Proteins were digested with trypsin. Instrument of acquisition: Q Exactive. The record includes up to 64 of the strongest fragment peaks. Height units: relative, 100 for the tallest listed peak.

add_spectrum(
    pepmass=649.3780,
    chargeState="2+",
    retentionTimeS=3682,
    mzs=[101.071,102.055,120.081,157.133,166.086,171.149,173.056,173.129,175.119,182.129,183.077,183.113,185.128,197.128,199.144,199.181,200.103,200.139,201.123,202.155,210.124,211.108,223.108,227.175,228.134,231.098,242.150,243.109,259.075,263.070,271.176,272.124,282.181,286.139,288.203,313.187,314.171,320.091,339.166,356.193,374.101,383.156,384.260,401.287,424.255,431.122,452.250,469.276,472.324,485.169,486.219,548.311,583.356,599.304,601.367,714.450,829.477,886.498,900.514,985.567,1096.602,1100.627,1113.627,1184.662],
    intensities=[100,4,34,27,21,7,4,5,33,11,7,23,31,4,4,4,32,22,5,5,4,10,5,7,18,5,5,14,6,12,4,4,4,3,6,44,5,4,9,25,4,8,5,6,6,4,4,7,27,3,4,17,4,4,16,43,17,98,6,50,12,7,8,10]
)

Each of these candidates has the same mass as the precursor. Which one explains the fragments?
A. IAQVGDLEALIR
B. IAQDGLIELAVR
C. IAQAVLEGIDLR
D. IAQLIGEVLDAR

Best fit: A

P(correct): 0.99
Explained peaks: 101.071 = imm(Q), 886.498 = y8, 985.567 = y9, 313.187 = b3, 714.450 = y6, 175.119 = y1, 200.103 = internal AQ, 185.128 = b2, 157.133 = a2, 472.324 = y4, 356.193 = internal AQVG, 200.139 = internal QV-CO, 228.134 = internal QV, 548.311 = y10-H2O(2+), 829.477 = y7, 601.367 = y5, 1096.602 = y10-NH3, 1184.662 = y11, 1113.627 = y10, 469.276 = b5, 227.175 = internal LI, 288.203 = y2, 401.287 = y3, 314.171 = internal LEA, 384.260 = y3-NH3, 271.176 = y2-NH3, 199.181 = internal LI-CO, 272.124 = internal VGD, 452.250 = b5-NH3, 173.056 = internal GD, 102.055 = imm(E), 583.356 = y5-H2O, 286.139 = internal GDL